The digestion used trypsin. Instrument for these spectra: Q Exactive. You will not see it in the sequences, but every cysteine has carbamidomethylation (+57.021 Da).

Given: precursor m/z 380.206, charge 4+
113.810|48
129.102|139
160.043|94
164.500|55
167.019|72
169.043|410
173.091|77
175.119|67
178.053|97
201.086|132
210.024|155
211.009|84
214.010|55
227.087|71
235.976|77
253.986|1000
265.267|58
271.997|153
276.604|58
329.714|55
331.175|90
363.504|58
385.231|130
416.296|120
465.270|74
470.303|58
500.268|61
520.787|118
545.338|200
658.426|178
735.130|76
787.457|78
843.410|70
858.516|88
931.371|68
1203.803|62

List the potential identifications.
KMAEEAAELEKLR [0.99]

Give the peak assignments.
175.119 y1
329.714 y5++
331.175 b3
385.231 y6-H2O++
416.296 y3
465.270 y8++
500.268 int(ELEK)
520.787 y9-H2O++
545.338 y4
658.426 y5
787.457 y6
858.516 y7

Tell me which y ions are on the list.
y1, y3, y4, y5, y6, y7 and y8.

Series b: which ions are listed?
b3.

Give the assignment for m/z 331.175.
At m/z 331.175: b3, corresponding to the first 3 residues (KMA), charge 1+.

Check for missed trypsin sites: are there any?
The enzyme failed to cut after K1 and K11, giving a count of 2.